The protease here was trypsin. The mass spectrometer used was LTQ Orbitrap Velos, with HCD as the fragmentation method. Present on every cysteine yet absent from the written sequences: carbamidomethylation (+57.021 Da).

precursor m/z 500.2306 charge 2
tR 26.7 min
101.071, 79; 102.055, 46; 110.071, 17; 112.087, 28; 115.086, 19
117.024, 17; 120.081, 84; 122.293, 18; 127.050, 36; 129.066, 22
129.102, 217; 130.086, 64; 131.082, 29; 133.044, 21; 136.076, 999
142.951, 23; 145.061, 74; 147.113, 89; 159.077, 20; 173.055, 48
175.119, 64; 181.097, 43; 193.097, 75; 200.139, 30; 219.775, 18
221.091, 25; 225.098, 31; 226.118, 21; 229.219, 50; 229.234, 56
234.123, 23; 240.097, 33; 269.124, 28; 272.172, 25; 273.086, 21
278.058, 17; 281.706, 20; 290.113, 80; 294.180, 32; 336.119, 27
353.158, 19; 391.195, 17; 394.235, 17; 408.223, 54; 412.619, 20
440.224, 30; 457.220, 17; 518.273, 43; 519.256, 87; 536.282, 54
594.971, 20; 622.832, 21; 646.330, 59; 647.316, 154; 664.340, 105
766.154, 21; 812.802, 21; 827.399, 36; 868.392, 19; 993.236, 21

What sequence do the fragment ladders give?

At charge 2+, a precursor m/z of 500.2306 gives a neutral mass of 998.447 Da.

y fragments, read from the C-terminus, starting with one water and one proton (19.018):
y1 147.113: +128.095 = K
y2 294.180: +147.067 = F
y3 408.223: +114.043 = N
y4 536.282: +128.059 = Q
y5 664.340: +128.058 = Q
y6 827.399: +163.059 = Y
Gap from the last y ion to MH+: 172.05 = a gap that fits D + G (order open)

Take a proton (1.007) as the start and read the b series from the N-terminus:
b2 173.055: +172.048 = a gap that fits D + G (order open)
b3 336.119: +163.064 = Y

The steps fix <172.048>YQQNFK, where a mass stands for residues that they leave open.

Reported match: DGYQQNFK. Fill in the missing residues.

Gap 172.048 -> DG (172.048)
Peptide mass: 998.446 Da (calculated).

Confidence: very high, 99%
What each peak is: 101.071 -> immonium Q | 120.081 -> immonium F | 129.102 -> y1-H2O | 130.086 -> y1-NH3 | 136.076 -> immonium Y | 145.061 -> a2 | 147.113 -> y1 | 173.055 -> b2 | 193.097 -> int(GY-CO) | 221.091 -> int(GY) | 294.180 -> y2 | 336.119 -> b3 | 391.195 -> y3-NH3 | 408.223 -> y3 | 518.273 -> y4-H2O | 519.256 -> y4-NH3 | 536.282 -> y4 | 647.316 -> y5-NH3 | 664.340 -> y5 | 827.399 -> y6